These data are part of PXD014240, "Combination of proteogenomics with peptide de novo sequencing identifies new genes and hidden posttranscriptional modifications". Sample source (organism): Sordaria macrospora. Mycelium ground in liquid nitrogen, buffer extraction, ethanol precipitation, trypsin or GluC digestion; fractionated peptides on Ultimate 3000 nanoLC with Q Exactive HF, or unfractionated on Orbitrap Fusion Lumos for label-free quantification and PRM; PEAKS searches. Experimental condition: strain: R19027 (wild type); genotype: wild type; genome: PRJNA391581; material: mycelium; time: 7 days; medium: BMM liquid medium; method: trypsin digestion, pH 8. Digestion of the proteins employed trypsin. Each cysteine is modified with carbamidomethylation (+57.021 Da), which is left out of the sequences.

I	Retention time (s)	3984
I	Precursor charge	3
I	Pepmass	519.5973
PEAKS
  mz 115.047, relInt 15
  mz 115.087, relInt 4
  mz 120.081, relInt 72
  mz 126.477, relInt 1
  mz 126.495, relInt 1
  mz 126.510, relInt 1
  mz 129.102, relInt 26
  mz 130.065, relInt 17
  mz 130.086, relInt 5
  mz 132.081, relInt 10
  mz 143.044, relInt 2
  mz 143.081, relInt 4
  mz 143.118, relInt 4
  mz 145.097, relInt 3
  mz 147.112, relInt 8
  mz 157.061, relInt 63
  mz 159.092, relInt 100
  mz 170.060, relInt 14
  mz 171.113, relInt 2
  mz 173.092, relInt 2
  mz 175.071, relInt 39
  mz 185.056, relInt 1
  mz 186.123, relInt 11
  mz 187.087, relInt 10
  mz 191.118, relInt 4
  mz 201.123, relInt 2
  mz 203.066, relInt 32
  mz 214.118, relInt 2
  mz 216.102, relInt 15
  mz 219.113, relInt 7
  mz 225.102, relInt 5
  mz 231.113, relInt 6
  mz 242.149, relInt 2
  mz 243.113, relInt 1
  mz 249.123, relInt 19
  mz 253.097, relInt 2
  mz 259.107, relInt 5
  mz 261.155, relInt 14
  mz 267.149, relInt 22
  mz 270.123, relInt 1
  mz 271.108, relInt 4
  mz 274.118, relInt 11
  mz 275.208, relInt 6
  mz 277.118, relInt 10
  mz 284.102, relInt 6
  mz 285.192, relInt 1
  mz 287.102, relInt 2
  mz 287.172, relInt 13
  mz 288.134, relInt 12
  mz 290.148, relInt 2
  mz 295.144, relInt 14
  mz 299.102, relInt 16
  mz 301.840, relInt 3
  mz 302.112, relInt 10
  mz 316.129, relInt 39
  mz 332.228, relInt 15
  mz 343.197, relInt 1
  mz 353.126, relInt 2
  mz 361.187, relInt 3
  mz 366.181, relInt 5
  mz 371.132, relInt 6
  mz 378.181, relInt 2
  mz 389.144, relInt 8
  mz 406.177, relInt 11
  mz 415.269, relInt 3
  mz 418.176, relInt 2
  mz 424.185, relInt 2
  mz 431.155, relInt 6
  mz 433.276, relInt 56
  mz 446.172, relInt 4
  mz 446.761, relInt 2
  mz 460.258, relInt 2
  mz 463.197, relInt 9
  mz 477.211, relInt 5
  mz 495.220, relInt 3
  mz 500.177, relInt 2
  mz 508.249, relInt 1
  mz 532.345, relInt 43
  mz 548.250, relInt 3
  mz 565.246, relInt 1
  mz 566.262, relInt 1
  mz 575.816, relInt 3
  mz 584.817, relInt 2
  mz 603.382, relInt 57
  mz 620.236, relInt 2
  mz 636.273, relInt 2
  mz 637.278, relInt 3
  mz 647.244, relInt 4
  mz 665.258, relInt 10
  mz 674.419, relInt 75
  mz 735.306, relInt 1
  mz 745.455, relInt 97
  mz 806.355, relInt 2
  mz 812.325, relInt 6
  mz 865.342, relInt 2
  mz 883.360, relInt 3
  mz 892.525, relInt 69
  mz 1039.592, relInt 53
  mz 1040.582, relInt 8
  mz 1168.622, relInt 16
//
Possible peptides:
* SDWEFFAAAVTGKK	almost certain
PTMs: none
Molecular formula: C73H105N17O21
Calculated monoisotopic mass: 1555.7671 Da
Mass error: +1.9 ppm
Explained intensity: 79%
Bond coverage: 12 of 13
Protein match: Glutaminase A (SMACR_02525, A0A8S8ZQD4)
Residues: 757-770
Taxon: Sordaria macrospora
Residues the ladder does not order: S1-D2
Ions assigned: 115.087 internal-AA-CO; 120.081 F immonium; 129.102 y1-H2O; 130.086 y1-NH3; 143.081 internal-AA; 143.118 internal-AV-CO; 147.112 y1; 159.092 W immonium; 171.113 internal-AV; 175.071 a2; 185.056 b2-H2O; 186.123 internal-GK; 191.118 internal-FA-CO; 201.123 internal-VT; 203.066 b2; 214.118 internal-AAA; 219.113 internal-FA; 242.149 internal-AAV; 249.123 internal-EF-CO; 259.107 internal-EF-H2O; 267.149 internal-FF-CO; 274.118 internal-DW-CO; 275.208 y2; 277.118 internal-EF; 287.172 internal-TGK; 288.134 internal-WE-CO; 290.148 internal-FAA; 295.144 internal-FF; 302.112 internal-DW; 316.129 internal-WE; 332.228 y3; 343.197 internal-AAVT; 361.187 internal-FAAA; 366.181 internal-FFA; 371.132 b3-H2O; 389.144 b3; 406.177 internal-EFF-H2O; 415.269 y4-H2O; 424.185 internal-EFF; 431.155 internal-DWE; 433.276 y4; 446.761 y9²⁺; 463.197 internal-WEF; 495.220 internal-EFFA; 500.177 b4-H2O; 532.345 y5; 575.816 y11-H2O²⁺; 584.817 y11²⁺; 603.382 y6; 647.244 b5-H2O; 665.258 b5; 674.419 y7; 745.455 y8; 812.325 b6; 865.342 b7-H2O; 883.360 b7; 892.525 y9; 1039.592 y10